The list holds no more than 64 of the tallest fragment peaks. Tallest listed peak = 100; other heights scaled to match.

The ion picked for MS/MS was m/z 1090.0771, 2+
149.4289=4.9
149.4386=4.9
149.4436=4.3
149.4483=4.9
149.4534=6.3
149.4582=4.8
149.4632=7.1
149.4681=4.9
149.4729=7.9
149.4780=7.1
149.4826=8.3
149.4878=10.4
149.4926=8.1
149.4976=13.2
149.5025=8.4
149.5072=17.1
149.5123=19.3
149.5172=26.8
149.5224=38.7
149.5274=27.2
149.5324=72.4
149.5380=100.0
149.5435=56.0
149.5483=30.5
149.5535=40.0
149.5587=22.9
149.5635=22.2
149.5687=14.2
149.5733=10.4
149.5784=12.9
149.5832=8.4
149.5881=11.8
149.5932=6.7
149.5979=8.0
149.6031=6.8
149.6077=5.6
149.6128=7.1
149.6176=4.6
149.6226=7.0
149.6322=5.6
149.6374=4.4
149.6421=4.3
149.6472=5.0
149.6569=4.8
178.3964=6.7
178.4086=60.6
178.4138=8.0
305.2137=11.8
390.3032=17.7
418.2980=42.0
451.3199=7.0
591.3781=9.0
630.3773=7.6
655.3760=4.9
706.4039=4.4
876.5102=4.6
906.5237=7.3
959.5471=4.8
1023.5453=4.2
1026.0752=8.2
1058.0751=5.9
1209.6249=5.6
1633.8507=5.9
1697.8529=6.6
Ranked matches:
* (tmtpro)-IPDYLWM(ox)GLDGM(ox)K(tmtpro) [very likely, 90%]
Molecular formula: C87[13C]14H157N17[15N]4O27S2
Calculated monoisotopic mass: 2178.1350 Da
Share of listed intensity explained: 15%
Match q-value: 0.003
Source protein: Lanosterol synthase (LSS, P48449)
Species: Homo sapiens
Neutral mass: 2178.140 Da
Peak annotations: 305.2137: intact tag, 390.3032: a1, 418.2980: b1, 451.3199: y1, 591.3781: y3-CH4SO, 630.3773: b3, 655.3760: y3, 706.4039: y4-CH4SO, 876.5102: y6-CH4SO, 906.5237: b5, 1023.5453: y7-CH4SO, 1058.0751: p-CH4SO++, 1209.6249: y8-CH4SO, 1697.8529: y12-CH4SO

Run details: The sample was obtained from Homo sapiens. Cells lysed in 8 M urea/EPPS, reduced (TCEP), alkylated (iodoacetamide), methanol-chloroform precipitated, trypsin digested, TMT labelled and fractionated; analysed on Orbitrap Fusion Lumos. Digestion of the proteins employed trypsin. MS instrument: Orbitrap Fusion Lumos | fragmentation: HCD.